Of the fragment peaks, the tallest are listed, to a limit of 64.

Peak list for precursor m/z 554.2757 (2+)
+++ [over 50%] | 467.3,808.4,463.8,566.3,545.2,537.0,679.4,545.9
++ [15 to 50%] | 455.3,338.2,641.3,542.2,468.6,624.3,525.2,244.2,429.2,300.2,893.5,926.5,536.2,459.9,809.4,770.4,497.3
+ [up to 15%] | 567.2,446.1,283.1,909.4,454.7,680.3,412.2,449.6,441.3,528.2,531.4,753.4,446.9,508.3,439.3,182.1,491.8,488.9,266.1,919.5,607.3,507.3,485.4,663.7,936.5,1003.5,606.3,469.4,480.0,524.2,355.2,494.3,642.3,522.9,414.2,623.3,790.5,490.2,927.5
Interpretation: NGQELVERY - 99%
Error: +1.1 ppm | Explained intensity: 66% | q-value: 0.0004 | Protein: Glypican-3 (GPC3, P51654) | Species: Homo sapiens | Order not fixed by the main ion series: none
Marked peaks: y1+ (182.1), b3-NH3+ (283.1), b3+ (300.2), y2+ (338.2), b4-NH3+ (412.2), b4+ (429.2), y7-H2O++ (459.9), b8++ (463.8), y3+ (467.3), y8++ (497.3), b5-H2O+ (524.2), b5-NH3+ (525.2), b5+ (542.2), parent-H2O++ (545.2), y4+ (566.3), y4+ iso1 (567.2), b6-H2O+ (623.3), b6-NH3+ (624.3), b6+ (641.3), b6+ iso1 (642.3), y5+ (679.4), y5+ iso1 (680.3), b7-NH3+ (753.4), b7+ (770.4), y6-H2O+ (790.5), y6+ (808.4), y6+ iso1 (809.4), b8-NH3+ (909.4), y7-NH3+ (919.5), b8+ (926.5), b8+ iso1 (927.5), y7+ (936.5)

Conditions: Sample source (organism): Homo sapiens. Conditions of this sample: method: Orbitrap Fusion Lumos, chymotrypsin digest, CID. The protease used was chymotrypsin. These are CID spectra. Fragments were measured at unit resolution, so match them within 0.5 m/z.